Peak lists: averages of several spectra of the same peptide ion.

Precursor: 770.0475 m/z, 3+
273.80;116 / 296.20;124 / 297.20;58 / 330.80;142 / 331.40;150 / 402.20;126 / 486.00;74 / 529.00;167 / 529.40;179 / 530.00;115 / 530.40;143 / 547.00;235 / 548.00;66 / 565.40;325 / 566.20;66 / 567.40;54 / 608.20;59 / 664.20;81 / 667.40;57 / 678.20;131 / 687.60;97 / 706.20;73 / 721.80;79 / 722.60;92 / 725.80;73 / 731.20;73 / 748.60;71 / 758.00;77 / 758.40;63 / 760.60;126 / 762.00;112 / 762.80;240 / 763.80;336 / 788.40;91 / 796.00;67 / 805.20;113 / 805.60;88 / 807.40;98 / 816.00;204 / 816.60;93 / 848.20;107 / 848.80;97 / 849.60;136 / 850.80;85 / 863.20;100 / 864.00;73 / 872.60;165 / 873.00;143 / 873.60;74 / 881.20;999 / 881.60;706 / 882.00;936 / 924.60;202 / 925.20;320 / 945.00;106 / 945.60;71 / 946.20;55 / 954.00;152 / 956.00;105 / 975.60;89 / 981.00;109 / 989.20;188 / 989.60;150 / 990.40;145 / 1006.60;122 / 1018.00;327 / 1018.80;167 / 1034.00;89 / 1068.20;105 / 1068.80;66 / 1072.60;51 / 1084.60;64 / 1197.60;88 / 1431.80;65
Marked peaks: y4 = 402.20, y5 = 565.40, y6 = 678.20, y8 = 848.20, y12²⁺ = 667.40, y16²⁺ = 881.20, y17²⁺ = 925.20, y18²⁺ = 1006.60, b5 = 547.00, b15²⁺ = 816.00, b17²⁺ = 954.00, b18²⁺ = 989.20, b19²⁺ = 1018.00, b5-H2O = 529.00, b11-H2O²⁺ = 608.20, b13-H2O²⁺ = 721.80, b17-H2O²⁺ = 945.00, b16²⁺ or y16-H2O²⁺ = 872.60, parent-H2O³⁺ = 763.80, b5 iso1 = 548.00
Sequence: Q[Gln->pyro-Glu]GQYSPM[Oxidation]AIEEQVAVIYAGVR (high)
Chemical formula: C102H158N26O33S | Calculated mass: 2307.1205 Da | Matched intensity: 38%

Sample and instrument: Sample from Danio rerio. The experiment used CID for fragmentation. Fragments were measured at unit resolution, so match them within 0.5 m/z.